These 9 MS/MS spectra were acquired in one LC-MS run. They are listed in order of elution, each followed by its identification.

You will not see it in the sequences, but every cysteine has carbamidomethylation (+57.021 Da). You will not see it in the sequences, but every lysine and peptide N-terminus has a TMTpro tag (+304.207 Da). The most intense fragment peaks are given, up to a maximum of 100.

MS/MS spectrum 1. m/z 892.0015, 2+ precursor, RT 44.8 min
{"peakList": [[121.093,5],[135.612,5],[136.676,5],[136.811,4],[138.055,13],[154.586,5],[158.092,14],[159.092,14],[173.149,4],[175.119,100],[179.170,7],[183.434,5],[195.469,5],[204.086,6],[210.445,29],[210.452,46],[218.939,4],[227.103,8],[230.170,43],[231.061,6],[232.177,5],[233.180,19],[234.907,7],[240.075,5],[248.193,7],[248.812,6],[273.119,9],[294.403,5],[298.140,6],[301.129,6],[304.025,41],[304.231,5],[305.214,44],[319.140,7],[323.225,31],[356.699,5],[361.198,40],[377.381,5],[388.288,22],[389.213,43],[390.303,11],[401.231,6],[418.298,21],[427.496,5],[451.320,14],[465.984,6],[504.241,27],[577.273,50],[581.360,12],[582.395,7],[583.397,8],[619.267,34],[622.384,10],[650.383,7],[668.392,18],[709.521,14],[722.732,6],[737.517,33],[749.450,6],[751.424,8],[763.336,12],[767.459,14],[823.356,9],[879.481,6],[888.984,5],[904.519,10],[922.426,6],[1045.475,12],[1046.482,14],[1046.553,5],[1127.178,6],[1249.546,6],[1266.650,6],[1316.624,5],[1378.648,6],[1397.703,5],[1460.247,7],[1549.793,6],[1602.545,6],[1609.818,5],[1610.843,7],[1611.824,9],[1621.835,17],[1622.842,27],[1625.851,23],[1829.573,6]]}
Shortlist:
1) LYSVHQEGNK: 90%
Elemental formula: C67[13C]14H129N17[15N]4O23
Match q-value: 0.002
Protein's organism: Rattus norvegicus
What each peak is:
mz,ion
305.214,intact tag
418.298,b1
668.392,b3
767.459,b4
451.320,y1
581.360,b2
390.303,a1
904.519,b5
622.384,y3
751.424,y4
650.383,b3-H2O
879.481,y5
749.450,b4-H2O

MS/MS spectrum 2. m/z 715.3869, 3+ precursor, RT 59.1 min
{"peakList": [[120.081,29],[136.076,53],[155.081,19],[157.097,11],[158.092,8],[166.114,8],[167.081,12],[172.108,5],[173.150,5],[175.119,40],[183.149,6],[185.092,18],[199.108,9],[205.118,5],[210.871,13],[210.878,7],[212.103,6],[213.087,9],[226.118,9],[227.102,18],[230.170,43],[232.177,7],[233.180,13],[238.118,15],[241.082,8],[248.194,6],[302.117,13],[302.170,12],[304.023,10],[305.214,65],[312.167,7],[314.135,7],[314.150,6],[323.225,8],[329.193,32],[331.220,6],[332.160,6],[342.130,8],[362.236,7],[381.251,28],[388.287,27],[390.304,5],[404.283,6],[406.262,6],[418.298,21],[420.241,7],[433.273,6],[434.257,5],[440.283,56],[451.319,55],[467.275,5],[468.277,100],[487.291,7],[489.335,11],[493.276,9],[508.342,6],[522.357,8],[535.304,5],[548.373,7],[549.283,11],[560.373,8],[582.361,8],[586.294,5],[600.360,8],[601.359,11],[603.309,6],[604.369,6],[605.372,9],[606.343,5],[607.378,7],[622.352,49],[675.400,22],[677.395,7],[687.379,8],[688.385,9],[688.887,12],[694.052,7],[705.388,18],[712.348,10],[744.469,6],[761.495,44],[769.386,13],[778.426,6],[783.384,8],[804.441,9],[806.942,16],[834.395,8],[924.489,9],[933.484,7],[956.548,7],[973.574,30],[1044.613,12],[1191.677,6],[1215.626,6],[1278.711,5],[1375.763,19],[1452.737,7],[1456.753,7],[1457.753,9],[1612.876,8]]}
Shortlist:
1) YPGM(+15.99)PSFAPDKPGR: 99%
Elemental formula: C85[13C]14H152N20[15N]4O26S
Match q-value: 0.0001
Protein's organism: Rattus norvegicus
What each peak is:
mz,ion
468.277,b1
305.214,intact tag
440.283,a1
136.076,Imm-Y
622.352,b3
761.495,y4
175.119,y1
329.193,y3
973.574,y6
120.081,Imm-F
381.251,y4 2+
1375.763,y10
705.388,b4-CH4SO
769.386,b4
302.117,internal PGM(+15.99)
688.887,y10 2+ iso1
1044.613,y7
688.385,y10 2+
1612.876,y13-CH4SO
158.092,y1-NH3
312.167,y3-NH3
487.291,y6 2+
956.548,y6-NH3
694.052,p-CH4SO 3+
1191.677,y8
314.150,internal PSF-H2O
744.469,y4-NH3
332.160,internal PSF
1278.711,y9

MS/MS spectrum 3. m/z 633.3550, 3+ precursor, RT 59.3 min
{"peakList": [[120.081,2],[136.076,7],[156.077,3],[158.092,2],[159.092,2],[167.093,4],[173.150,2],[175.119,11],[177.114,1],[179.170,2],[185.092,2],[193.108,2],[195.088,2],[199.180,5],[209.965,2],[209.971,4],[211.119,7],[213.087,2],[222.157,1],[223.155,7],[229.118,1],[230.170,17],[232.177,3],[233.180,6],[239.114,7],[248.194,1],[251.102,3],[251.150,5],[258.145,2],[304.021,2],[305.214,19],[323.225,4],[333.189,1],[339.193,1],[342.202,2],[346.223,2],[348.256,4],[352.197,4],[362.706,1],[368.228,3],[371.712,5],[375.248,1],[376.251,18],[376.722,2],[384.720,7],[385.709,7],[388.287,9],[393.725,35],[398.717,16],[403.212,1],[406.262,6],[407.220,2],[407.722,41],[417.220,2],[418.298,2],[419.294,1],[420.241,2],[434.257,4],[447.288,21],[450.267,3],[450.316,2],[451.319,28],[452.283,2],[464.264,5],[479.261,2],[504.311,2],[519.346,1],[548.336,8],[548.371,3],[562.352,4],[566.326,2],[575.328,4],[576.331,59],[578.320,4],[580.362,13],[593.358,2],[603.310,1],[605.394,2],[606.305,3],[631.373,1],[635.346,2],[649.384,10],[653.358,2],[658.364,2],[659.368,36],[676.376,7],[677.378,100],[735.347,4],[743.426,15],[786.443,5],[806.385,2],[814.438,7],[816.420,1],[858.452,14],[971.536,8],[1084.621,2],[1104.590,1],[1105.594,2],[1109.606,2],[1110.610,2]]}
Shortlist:
1) AAETHLIDYEK: 99%
Elemental formula: C73[13C]14H138N16[15N]4O26
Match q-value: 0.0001
Protein's organism: Rattus norvegicus
What each peak is:
mz,ion
677.378,b4
576.331,b3
407.722,b5 2+
659.368,b4-H2O
451.319,y1
447.288,b2
305.214,intact tag
376.251,b1
398.717,b5-H2O 2+
743.426,y3
858.452,y4
580.362,y2
649.384,a4
971.536,y5
548.336,a3
136.076,Imm-Y
239.114,internal TH
814.438,b5
223.155,internal HL-CO
211.119,internal TH-CO
251.150,internal HL
464.264,b6 2+
786.443,a5
352.197,internal THL
578.320,b8 2+
562.352,y2-H2O
348.256,a1
653.358,y8-NH3 2+
479.261,internal HLID
342.202,internal LID
1084.621,y6
229.118,internal ID
419.294,a2

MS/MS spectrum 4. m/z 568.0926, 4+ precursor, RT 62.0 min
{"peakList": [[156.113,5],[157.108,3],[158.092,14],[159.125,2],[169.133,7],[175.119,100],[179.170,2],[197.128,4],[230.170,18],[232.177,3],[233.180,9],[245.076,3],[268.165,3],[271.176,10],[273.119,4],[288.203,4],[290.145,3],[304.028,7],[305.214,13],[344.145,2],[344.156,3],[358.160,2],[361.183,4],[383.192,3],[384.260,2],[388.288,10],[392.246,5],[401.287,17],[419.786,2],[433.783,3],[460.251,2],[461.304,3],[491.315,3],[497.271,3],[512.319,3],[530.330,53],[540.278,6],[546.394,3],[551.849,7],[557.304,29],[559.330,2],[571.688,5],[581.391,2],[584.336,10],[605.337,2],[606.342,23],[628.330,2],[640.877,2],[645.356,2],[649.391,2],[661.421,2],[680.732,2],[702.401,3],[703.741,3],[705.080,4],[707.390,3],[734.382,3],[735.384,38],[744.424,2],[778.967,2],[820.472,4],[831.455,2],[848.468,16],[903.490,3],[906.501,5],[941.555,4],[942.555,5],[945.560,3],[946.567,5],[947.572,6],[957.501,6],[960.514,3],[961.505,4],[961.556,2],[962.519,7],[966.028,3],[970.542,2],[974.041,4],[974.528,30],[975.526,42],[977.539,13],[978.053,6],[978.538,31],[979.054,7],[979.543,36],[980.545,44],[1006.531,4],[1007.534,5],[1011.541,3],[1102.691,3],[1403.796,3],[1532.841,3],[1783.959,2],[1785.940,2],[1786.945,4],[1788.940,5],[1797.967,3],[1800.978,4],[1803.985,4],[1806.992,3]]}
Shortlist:
1) KEWDLKPVADR: 99%
Elemental formula: C85[13C]21H172N20[15N]6O27
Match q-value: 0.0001
What each peak is:
mz,ion
175.119,y1
557.304,y5
158.092,y1-NH3
305.214,intact tag
584.336,b4 2+
551.849,y7 2+
540.278,y5-NH3
571.688,b6 3+
361.183,y3
273.119,y2-NH3
268.165,internal PVA
383.192,internal PVAD
157.108,y1-H2O
1102.691,y7
433.783,b2 2+
344.156,y3-NH3
1403.796,y9
702.401,y9 2+
1532.841,y10
290.145,y2
640.877,b5 2+
460.251,y4
661.421,internal DLK
Probably co-isolated: SVDEILR/2 at m/z 568.34, with y2 288.203, y3 401.287, b2 491.315, y4 530.330, b3 606.342, y5 645.356, b4 735.384, y6 744.424, b5 848.468, b6 961.556

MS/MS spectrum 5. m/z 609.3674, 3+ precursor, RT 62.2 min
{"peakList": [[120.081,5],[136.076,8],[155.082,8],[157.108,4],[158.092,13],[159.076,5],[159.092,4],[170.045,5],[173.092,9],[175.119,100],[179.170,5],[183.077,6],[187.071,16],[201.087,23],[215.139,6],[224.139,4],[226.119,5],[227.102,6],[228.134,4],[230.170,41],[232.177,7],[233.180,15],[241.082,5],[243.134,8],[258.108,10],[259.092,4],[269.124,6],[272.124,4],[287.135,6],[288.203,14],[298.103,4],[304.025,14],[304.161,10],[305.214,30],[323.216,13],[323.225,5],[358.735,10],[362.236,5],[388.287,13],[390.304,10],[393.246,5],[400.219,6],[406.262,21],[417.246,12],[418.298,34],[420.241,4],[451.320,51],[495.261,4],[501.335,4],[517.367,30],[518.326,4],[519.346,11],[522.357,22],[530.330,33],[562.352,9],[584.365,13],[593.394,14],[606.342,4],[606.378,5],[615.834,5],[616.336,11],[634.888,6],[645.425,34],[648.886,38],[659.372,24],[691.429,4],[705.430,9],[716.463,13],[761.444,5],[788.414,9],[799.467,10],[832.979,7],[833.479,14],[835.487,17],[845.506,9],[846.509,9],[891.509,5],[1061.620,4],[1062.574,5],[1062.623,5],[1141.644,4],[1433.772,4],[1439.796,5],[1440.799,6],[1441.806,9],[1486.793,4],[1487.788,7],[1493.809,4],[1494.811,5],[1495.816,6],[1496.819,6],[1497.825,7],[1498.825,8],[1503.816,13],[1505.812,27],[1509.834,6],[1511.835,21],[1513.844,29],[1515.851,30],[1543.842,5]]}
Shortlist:
1) TISKEEILER: 99%
Elemental formula: C68[13C]14H142N16[15N]4O25
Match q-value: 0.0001
Protein's organism: Rattus norvegicus
What each peak is:
mz,ion
175.119,y1
648.886,b6 2+
530.330,y4
305.214,intact tag
659.372,y5
406.262,b1
584.365,b5 2+
158.092,y1-NH3
417.246,y3
519.346,b2
304.161,y2
705.430,b7 2+
788.414,y6
287.135,y2-NH3
400.219,y3-NH3
606.378,b3
157.108,y1-H2O
501.335,b2-H2O
Probably co-isolated: IVQAEGEAEAAK/3 at m/z 608.68, with y1 451.320, b2 517.367, y2 522.357, y3 593.394, b3 645.425, b4 716.463, b5 845.506

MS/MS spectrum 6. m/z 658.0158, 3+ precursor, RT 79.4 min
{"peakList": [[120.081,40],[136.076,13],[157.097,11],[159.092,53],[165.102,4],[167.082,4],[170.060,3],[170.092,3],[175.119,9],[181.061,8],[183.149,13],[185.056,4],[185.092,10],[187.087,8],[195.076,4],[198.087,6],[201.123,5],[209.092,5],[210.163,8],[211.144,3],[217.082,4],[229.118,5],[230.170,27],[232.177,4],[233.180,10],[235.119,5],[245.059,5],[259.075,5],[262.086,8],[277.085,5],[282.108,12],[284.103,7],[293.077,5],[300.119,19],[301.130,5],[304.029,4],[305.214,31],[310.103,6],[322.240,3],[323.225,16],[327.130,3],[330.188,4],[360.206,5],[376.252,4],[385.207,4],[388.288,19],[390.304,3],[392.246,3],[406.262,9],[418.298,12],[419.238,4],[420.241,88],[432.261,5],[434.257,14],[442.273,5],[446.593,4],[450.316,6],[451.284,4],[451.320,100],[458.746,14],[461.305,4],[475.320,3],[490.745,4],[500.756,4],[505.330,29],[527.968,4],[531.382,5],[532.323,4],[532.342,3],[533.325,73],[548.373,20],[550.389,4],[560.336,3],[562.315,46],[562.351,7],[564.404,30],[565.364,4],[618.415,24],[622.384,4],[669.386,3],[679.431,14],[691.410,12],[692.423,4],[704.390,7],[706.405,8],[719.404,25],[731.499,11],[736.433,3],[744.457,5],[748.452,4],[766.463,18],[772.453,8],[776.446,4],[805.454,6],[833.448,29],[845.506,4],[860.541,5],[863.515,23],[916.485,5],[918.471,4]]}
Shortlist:
1) DIWNM(+15.99)EPSDLK: 99%
Elemental formula: C75[13C]14H140N16[15N]4O27S
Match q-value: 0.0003
Protein's organism: Rattus norvegicus
What each peak is:
mz,ion
451.320,y1
420.241,b1
533.325,b2
159.092,Imm-W
305.214,intact tag
564.404,y2
505.330,a2
833.448,b4
719.404,b3
863.515,y5
300.119,internal PSD
766.463,y4
679.431,y3
691.410,a3
282.108,internal PSD-H2O
157.097,internal PS-CO
185.092,internal PS
262.086,internal NM(+15.99)
805.454,a4
301.130,internal WN
201.123,internal DL-CO
277.085,internal M(+15.99)E
916.485,b5-CH4SO
259.075,internal M(+15.99)E-H2O
432.261,y5 2+
229.118,internal DL
167.082,internal PS-H2O
748.452,y4-H2O
845.506,y5-H2O
392.246,a1

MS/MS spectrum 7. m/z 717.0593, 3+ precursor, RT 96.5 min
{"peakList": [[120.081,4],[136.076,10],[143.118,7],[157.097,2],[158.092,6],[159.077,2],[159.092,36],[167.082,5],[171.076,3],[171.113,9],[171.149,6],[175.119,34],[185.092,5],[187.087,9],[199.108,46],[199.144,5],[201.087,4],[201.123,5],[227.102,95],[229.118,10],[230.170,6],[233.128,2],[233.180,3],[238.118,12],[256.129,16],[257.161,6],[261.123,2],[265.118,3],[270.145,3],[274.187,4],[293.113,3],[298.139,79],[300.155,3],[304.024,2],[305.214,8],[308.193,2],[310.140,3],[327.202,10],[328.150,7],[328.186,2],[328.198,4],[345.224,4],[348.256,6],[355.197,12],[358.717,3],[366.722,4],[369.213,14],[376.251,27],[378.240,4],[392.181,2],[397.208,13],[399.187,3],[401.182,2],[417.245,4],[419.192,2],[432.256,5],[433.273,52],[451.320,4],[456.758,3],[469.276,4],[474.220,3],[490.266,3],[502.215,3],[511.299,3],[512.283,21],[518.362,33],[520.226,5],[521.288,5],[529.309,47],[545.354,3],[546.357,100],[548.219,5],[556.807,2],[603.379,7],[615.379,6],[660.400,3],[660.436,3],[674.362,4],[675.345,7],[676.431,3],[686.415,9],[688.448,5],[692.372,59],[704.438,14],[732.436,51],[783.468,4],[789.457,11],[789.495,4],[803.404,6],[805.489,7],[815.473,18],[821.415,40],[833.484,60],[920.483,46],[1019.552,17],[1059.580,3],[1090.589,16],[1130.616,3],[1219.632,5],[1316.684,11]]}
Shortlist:
1) AGLWTPEAVVEYPSAVR: 99%
Elemental formula: C93[13C]7H154N22[15N]2O28
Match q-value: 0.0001
Protein's organism: Rattus norvegicus
What each peak is:
mz,ion
546.357,b3
227.102,internal PE
298.139,internal PEA
833.484,b5
692.372,y6
433.273,b2
732.436,b4
529.309,y5
199.108,internal TP
920.483,y8
821.415,y7
159.092,Imm-W
175.119,y1
518.362,a3
376.251,b1
512.283,y5-NH3
815.473,b5-H2O
1019.552,y9
256.129,internal PSA
1090.589,y10
704.438,a4
397.208,internal PEAV
238.118,internal PSA-H2O
355.197,internal PSAV
1316.684,y12
136.076,Imm-Y
229.118,internal VE
171.113,internal GL
305.214,intact tag
805.489,a5
328.150,internal TPE
675.345,y6-NH3
143.118,internal GL-CO
803.404,y7-H2O
171.149,internal VV-CO
257.161,y2-NH3
348.256,a1
158.092,y1-NH3
201.123,internal VE-CO
432.256,y4
167.082,internal PS-H2O
185.092,internal PS
1219.632,y11
199.144,internal VV
274.187,y2
328.198,y3-NH3
345.224,y3
201.087,internal EA
674.362,y6-H2O
310.140,internal TPE-H2O
399.187,internal TPEA
265.118,internal EY-CO
300.155,internal EAV
293.113,internal EY
1130.616,b8
1059.580,b7
511.299,y5-H2O
157.097,internal PS-CO
233.128,internal YP-CO
328.186,internal VVE
261.123,internal YP
392.181,internal VEY
419.192,internal YPSA
159.077,internal SA

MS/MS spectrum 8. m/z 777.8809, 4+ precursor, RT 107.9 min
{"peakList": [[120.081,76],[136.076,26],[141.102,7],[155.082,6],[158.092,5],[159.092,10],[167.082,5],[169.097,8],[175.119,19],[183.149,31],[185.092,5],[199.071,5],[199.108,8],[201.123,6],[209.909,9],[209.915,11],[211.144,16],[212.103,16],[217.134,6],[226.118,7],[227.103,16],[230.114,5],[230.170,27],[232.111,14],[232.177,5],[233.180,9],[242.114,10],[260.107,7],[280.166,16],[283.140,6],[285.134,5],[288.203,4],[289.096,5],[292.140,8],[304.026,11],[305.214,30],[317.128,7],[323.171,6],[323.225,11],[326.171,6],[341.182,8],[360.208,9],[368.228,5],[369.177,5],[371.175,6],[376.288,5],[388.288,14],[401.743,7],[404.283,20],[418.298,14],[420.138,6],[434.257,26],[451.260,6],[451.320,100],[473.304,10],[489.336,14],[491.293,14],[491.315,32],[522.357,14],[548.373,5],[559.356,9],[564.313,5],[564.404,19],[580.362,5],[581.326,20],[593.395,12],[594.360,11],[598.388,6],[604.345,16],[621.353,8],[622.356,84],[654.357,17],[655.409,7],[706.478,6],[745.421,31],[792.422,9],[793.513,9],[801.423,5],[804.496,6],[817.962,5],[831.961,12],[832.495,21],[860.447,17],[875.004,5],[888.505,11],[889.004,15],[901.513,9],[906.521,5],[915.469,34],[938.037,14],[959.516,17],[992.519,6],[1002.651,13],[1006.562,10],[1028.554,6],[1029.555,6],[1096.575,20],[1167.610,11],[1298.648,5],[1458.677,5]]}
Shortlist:
1) VSMPICVGATAMQCMAHVDGELATVR: 99%
Elemental formula: C123[13C]7H219N35[15N]2O40S5
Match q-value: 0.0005
Protein's organism: Rattus norvegicus
What each peak is:
mz,ion
622.356,b3
491.315,b2
745.421,y7
305.214,intact tag
832.495,b5
404.283,b1
1096.575,y10
175.119,y1
860.447,y8
959.516,y9
212.103,internal GAT-H2O
604.345,b3-H2O
1167.610,y11
594.360,a3
473.304,b2-H2O
559.356,y5
317.128,internal CVG
371.175,internal PIC
804.496,a5
420.138,internal MQC
992.519,b6
376.288,a1
230.114,internal GAT
1458.677,y13
158.092,y1-NH3
1298.648,y12

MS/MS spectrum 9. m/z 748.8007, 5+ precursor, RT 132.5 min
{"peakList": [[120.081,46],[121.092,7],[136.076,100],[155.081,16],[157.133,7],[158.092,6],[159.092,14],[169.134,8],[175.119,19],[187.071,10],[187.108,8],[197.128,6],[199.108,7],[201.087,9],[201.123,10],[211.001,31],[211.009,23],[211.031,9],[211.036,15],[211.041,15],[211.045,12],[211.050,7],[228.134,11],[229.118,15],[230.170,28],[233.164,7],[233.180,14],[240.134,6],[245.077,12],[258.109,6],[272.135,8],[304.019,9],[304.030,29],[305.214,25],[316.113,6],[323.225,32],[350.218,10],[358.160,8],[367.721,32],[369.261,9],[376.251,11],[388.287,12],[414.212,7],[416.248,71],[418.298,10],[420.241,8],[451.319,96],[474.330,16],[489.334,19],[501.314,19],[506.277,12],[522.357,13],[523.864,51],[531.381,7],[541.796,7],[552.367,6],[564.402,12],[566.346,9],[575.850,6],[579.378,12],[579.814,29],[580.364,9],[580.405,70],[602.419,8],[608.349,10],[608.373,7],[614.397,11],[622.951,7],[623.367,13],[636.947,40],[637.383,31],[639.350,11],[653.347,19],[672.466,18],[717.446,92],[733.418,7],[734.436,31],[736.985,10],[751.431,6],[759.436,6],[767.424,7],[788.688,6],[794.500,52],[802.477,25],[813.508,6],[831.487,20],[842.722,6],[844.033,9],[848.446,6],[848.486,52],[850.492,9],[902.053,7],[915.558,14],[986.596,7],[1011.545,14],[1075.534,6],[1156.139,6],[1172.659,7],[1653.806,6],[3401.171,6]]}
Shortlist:
1) ALIDMYAEGVADLDEIVLHYPYIPPGEK: 90%
Elemental formula: C161[13C]14H269N33[15N]4O50S
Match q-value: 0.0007
Protein's organism: Rattus norvegicus
What each peak is:
mz,ion
136.076,Imm-Y
451.319,y1
717.446,b4
416.248,y5 2+
848.486,b5
367.721,y4 2+
734.436,y4
637.383,y3
305.214,intact tag
831.487,y5
489.334,b2
1011.545,b6
228.134,internal GVA
376.251,b1
350.218,internal VLH
580.364,y2
358.160,internal LDE
602.419,b3
414.212,internal LHY
258.109,internal AEG

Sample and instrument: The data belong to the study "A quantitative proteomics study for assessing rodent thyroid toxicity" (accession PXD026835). Sample organism: Rattus norvegicus. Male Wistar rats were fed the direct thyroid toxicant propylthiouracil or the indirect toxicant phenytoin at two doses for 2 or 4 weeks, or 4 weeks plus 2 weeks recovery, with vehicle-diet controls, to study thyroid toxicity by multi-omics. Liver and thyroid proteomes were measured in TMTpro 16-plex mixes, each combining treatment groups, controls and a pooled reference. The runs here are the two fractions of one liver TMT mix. Conditions of this sample: strain: Wistar (RjHan:WI), male; material: liver; fraction: 2. Digestion was done with trypsin. Note that the data were acquired on Q Exactive HF with HCD fragmentation.